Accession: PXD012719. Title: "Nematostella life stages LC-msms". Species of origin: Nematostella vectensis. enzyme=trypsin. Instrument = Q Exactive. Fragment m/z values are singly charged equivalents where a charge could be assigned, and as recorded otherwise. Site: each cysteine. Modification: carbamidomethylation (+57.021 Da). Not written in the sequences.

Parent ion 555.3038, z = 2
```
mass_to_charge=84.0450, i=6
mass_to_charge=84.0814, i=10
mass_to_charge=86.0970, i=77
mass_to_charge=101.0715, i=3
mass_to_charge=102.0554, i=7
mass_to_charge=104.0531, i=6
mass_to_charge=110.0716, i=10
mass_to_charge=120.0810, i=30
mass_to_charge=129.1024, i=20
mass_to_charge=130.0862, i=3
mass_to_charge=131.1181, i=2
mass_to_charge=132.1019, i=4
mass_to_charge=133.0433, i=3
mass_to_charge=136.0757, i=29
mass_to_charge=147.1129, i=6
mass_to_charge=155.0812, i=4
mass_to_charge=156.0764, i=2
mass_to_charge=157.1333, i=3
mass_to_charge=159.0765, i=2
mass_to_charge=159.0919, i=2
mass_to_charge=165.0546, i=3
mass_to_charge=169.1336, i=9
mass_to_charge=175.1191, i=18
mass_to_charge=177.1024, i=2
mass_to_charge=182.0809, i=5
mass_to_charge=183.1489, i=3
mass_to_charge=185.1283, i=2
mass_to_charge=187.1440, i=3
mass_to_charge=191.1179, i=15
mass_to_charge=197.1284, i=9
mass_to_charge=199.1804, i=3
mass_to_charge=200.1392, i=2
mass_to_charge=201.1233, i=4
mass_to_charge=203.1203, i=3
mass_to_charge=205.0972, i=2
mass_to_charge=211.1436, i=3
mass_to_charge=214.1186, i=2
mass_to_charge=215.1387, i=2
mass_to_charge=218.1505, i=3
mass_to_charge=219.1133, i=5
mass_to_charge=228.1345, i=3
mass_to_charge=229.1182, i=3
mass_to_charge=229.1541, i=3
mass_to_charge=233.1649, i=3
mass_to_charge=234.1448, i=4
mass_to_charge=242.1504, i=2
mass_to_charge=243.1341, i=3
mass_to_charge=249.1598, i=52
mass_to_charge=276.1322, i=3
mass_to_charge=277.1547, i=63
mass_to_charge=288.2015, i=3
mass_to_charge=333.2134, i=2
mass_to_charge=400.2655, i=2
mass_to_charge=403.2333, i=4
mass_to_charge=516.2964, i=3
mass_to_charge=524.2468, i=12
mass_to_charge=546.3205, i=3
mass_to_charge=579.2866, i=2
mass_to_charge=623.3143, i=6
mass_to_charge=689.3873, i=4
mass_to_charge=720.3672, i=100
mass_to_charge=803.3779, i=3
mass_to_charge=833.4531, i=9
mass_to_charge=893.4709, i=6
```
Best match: LYIPVYADR
Confidence: almost certain
Runners-up: none found
Formula: C53H80N12O14
Mass error: +1.2 ppm
Intensity explained: 63%
Bond coverage: 5 of 8
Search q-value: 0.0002
Protein match: Peptidoglycan binding-like domain-containing protein (NEMVEDRAFT_v1g99081, A7RZY3)
Position in protein: 81-89
Protein's organism: Nematostella vectensis
Peaks accounted for: {"y6": 720.3672, "immonium L/I": 86.0970, "b2": 277.1547, "a2": 249.1598, "immonium Y": 136.0757, "y1": 175.1191, "y4": 524.2468, "int(PV-CO)": 169.1336, "y7": 833.4531, "int(PV)": 197.1284, "y5": 623.3143, "int(IP-CO)": 183.1489, "int(IP)": 211.1436}